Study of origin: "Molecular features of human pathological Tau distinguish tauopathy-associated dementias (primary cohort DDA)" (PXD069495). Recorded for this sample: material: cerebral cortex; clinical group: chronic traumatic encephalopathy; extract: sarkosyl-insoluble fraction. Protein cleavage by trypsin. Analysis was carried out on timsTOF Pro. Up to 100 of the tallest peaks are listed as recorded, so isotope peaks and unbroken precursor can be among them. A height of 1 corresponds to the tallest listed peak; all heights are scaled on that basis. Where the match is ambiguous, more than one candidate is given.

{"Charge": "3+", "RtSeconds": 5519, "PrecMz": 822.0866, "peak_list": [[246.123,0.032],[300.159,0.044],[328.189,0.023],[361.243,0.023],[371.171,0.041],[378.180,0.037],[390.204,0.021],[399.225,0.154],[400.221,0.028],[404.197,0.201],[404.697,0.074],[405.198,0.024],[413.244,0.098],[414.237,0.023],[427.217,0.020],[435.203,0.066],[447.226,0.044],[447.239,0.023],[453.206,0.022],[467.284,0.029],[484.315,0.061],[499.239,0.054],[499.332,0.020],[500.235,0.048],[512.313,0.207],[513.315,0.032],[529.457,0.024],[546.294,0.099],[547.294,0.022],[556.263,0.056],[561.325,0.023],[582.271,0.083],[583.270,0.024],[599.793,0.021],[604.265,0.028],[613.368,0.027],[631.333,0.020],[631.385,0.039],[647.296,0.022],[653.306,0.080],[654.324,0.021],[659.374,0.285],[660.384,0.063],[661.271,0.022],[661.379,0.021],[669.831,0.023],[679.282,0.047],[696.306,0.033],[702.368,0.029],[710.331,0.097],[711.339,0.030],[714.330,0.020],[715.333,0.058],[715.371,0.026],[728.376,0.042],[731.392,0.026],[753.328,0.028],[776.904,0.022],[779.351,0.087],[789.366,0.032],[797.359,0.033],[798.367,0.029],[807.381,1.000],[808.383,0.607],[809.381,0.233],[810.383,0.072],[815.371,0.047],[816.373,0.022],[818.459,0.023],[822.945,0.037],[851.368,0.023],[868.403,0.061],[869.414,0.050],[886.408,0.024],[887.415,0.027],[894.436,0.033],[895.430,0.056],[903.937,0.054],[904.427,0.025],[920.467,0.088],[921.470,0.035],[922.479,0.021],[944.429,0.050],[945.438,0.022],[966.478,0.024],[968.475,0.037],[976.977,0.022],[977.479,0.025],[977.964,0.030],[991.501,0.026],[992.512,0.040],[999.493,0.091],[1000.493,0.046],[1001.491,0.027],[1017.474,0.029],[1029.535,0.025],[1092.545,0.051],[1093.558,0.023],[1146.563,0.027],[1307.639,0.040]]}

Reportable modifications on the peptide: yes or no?
Yes, it is modified: propionamide on C8 and propionamide on C22.

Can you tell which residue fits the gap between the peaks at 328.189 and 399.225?
Between the peaks lies a gap of 71.036, matching alanine (A), for which the residue mass is 71.037.

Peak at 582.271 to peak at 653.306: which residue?
The interval measures 71.035 and matches alanine (A), residue mass 71.037.

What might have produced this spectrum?
VLDALFPC(+71.04)VQGGTTAIPGAFGC(+71.04)GK, probability 99%

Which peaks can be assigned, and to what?
807.381: y8 | 808.383: y8 13C | 659.374: b6 | 809.381: y8 13C2 | 512.313: b5 | 404.197: y8(2+) | 399.225: b4 | 710.331: y7 | 920.467: y9 | 582.271: y5 | 653.306: y6 | 404.697: y8(2+) 13C | 810.383: y8 13C3 | 435.203: y4 | 484.315: a5 | 1092.545: y11 | 447.226: int. DALF | 1307.639: y14 | 631.385: a6 | 968.475: y19-17(2+) | 378.180: y3 | 921.470: y9 13C | 894.436: y18-18(2+) | 513.315: b5 13C | 711.339: y7 13C | 991.501: y10 | 1029.535: b9 | 977.479: y19(2+) 13C | 405.198: y8(2+) 13C2 | 583.270: y5 13C | 328.189: b3 | 976.977: y19(2+) | 922.479: y9 13C2 | 654.324: y14(2+)

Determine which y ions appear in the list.
y3, y4, y5, y6, y7, y8, y9, y10, y11, y14 and y19.

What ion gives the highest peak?
Peak at m/z 807.381, assigned y8: the last 8 residues (PGAFGCGK), charge 1+.